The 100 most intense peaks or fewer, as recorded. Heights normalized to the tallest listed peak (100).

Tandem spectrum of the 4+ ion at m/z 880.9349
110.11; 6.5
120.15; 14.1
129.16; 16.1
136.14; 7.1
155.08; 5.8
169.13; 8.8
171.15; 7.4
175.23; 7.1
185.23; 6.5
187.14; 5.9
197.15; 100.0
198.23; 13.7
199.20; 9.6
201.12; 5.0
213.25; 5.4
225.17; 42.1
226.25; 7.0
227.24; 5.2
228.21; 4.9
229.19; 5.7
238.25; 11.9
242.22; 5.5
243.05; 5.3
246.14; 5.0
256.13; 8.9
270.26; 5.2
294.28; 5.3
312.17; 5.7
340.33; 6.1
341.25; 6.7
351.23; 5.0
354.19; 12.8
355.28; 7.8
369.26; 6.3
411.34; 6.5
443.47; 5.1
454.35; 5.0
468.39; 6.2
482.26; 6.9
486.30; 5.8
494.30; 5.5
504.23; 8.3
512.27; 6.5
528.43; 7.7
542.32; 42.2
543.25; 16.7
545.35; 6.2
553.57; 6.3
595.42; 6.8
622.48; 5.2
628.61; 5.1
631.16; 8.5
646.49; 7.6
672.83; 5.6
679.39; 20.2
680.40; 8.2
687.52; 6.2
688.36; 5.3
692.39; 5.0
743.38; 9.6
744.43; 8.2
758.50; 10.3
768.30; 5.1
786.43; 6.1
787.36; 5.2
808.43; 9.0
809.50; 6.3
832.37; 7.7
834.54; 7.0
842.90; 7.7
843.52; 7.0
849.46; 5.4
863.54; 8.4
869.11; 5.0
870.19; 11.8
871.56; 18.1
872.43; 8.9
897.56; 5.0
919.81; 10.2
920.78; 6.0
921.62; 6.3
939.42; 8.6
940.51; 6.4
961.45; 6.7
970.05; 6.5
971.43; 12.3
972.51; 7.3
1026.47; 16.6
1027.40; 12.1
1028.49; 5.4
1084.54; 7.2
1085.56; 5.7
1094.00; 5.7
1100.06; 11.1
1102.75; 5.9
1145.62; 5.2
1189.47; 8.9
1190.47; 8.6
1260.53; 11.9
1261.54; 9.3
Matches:
1. [Delta:H(2)C(2)]-VVEGTQFEC[Carbamidomethyl]LKDTFVGPTLIAYSMEHPGAAAR - probable
Modifications: an acetaldehyde adduct on the N-terminus and carbamidomethylation on C9
Calculated monoisotopic mass: 3519.7167 Da
Precursor error: -1.8 ppm
Explained intensity: 44%
Neutral mass: 3519.710 Da
Order taken from the database: V1-V2, Q6-V15, P17-I20, A21-Y22, P27-A30
Peak annotations: {"110.11": "Imm-H", "120.15": "Imm-F", "136.14": "Imm-Y", "175.23": "y1", "197.15": "a2", "225.17": "b2", "246.14": "y2", "354.19": "b3", "411.34": "b4", "494.30": "b5-H2O", "512.27": "b5", "542.32": "y6", "543.25": "y6 isotope", "679.39": "y7", "680.40": "y7 isotope", "808.43": "y8", "842.90": "y16²⁺", "871.56": "y17²⁺", "939.42": "y9", "940.51": "y9 isotope", "1026.47": "y10", "1027.40": "y10 isotope", "1189.47": "y11 or b10", "1260.53": "y12", "1261.54": "y12 isotope"}

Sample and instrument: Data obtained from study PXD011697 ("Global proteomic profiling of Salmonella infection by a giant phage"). In terms of species, the sample is from Salmonella phage SPN3US. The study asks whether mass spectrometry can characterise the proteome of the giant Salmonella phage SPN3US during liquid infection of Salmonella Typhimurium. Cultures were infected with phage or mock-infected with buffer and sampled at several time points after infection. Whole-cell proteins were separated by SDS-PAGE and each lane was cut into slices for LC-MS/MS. Digestion was done with trypsin. Run on Orbitrap Fusion Lumos. Fragment masses are of low resolution, good to about 0.5 m/z.